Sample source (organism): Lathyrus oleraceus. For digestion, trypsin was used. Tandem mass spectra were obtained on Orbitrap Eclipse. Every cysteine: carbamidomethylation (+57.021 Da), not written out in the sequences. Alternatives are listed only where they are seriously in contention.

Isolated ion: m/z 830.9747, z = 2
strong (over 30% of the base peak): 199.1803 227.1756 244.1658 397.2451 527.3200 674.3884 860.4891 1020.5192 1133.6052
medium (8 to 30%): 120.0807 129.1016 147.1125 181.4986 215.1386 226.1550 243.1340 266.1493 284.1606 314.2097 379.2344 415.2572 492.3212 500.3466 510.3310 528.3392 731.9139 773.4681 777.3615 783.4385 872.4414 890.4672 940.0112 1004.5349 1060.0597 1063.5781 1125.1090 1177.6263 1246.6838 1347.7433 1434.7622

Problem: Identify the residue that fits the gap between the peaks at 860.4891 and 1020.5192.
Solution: Observed difference: 160.0301. Matching residue: cysteine (C) with carbamidomethylation. Residue mass: 160.0306.

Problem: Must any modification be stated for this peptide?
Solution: The answer is no.

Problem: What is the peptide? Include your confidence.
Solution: LLSTILCSVFPSVPK (almost certain)

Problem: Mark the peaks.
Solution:
147.1125  y(1) +K
244.1658  y(2) +P
527.3200  y(5) +PSV
674.3884  y(6) +F
860.4891  y(8) +SV
1020.5192  y(9) +C
1133.6052  y(10) +L
1246.6838  y(11) +I
1347.7433  y(12) +T
1434.7622  y(13) +S
227.1756  b(2) +LL
314.2097  b(3) +S
415.2572  b(4) +T
528.3392  b(5) +I
129.1016  y(1)-H2O
226.1550  y(2)-H2O
397.2451  b(4)-H2O
510.3310  b(5)-H2O
783.4385  b(7)-H2O
199.1803  a(2)
500.3466  a(5)
215.1386  internal TI
266.1493  internal PSV-H2O
284.1606  internal PSV
120.0807  imm(F)

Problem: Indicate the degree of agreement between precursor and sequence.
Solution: m/z (calc) = 830.9708; error = +4.7 ppm.

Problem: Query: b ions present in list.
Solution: b2, b3, b4 and b5.